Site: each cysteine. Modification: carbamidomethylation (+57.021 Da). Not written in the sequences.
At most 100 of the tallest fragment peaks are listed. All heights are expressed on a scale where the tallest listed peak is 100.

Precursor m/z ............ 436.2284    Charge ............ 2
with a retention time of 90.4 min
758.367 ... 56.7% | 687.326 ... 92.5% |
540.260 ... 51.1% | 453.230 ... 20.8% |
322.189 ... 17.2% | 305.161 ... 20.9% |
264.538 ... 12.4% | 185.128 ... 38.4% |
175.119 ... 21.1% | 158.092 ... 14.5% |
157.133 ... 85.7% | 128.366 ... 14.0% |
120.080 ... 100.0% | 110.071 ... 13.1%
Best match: LAFSMFR (prob. 99%)
Mods: none
Formula: C41H62N10O9S
Precursor mass error: +0.1 ppm
Backbone bonds with an ion: 6 of 6
From protein: Aminoglycoside phosphotransferase (Rmet_0972, Q1LPR8)
Position in protein: 307-313
Peptide ends: one end was not made by the enzyme
Residues the ladder does not order: none
Fragment matches:
- 120.080: imm F
- 157.133: a2
- 158.092: y1-NH3
- 175.119: y1
- 185.128: b2
- 305.161: y2-NH3
- 322.189: y2
- 453.230: y3
- 540.260: y4
- 687.326: y5
- 758.367: y6

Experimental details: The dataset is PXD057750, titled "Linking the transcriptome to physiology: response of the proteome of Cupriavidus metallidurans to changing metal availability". The sample was prepared from Cupriavidus metallidurans CH34. Protease used: trypsin. The measurements used Orbitrap Exploris 480 as the mass spectrometer and HCD for fragmentation.